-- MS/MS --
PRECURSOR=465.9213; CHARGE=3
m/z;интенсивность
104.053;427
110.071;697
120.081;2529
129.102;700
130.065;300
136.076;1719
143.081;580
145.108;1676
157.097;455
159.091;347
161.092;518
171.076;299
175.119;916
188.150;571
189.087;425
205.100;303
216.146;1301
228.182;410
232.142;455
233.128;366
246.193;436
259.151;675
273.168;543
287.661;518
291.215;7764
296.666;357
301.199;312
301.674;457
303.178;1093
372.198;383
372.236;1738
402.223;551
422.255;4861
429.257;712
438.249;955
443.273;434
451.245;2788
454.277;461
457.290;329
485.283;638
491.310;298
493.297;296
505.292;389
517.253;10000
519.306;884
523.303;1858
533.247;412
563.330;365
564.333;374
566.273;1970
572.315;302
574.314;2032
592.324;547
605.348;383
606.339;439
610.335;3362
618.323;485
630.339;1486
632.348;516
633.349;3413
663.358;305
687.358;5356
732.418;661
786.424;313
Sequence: [iTRAQ4plex]-AWDIGVSTMK[iTRAQ4plex]
Reliability: 99%
Other contenders: none close
Modifications: an iTRAQ 4-plex tag on the N-terminus and an iTRAQ 4-plex tag on K10; Backbone bonds with an ion: 9 of 9; Species: Mus musculus; Precursor neutral mass: 1394.742 Da; Residues the ladder does not order: none
Marked peaks: 291.215 = y1+ +K[iTRAQ4plex] | 422.255 = y2+ +M | 523.303 = y3+ +T | 610.335 = y4+ +S | 216.146 = b1+ +[iTRAQ4plex]-A | 402.223 = b2+ +W | 517.253 = b3+ +D | 630.339 = b4+ +I | 687.358 = b5+ +G | 786.424 = b6+ +V | 505.292 = y3-H2O+ | 592.324 = y4-H2O+ | 296.666 = y4-H2O++ | 188.150 = a1+ | 129.102 = int. GV-CO | 157.097 = int. GV | 161.092 = int. ST-CO | 171.076 = int. ST-H2O | 189.087 = int. ST | 104.053 = Imm-M | 159.091 = Imm-W | 145.108 = intact tag

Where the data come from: Organism(s): Mus musculus. The sample: material: sperm; itraq mix: Cmtm4 knockout and wild type. Proteolysis: trypsin. Data acquired on Q Exactive.